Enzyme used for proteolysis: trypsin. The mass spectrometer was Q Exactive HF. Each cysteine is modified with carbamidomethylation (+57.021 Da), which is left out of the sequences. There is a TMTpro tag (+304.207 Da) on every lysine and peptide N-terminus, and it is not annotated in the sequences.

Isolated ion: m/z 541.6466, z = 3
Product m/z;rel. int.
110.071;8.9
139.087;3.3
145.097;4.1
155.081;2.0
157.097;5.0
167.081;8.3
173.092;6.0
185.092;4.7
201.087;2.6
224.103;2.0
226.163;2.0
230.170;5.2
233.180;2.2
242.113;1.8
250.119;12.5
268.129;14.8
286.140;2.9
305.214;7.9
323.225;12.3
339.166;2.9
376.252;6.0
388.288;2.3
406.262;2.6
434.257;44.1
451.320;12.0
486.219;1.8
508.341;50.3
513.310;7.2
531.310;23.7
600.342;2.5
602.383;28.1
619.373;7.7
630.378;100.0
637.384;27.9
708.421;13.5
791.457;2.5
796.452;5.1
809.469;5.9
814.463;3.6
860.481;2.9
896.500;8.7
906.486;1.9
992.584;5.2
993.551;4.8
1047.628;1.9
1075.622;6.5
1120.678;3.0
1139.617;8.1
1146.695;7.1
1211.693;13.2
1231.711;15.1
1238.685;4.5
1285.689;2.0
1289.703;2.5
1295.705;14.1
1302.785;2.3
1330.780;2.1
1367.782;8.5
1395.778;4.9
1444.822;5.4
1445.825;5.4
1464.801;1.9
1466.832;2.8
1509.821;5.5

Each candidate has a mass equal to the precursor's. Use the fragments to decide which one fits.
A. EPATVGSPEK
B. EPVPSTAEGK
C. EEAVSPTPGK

EPVPSTAEGK, labeled B. Matched fragment ions of the b and y series: 4 for A, 12 for B and 4 for C.

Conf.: confident
Peak assignments: {"int(TA-CO)": 145.097, "int(TA-H2O)": 155.081, "int(PS-CO)": 157.097, "int(PS-H2O)": 167.081, "int(TA)": 173.092, "int(PS)": 185.092, "int(AE)": 201.087, "y1++": 226.163, "int(PST-H2O)": 268.129, "int(PST)": 286.140, "tag ion": 305.214, "a1": 406.262, "b1": 434.257, "y1": 451.320, "int(PSTAE)": 486.219, "y2": 508.341, "b2": 531.310, "a3": 602.383, "y3-H2O": 619.373, "b3": 630.378, "y3": 637.384, "y4": 708.421, "y5-H2O": 791.457, "b5-H2O": 796.452, "y5": 809.469, "b5": 814.463, "y6": 896.500, "y7": 993.551}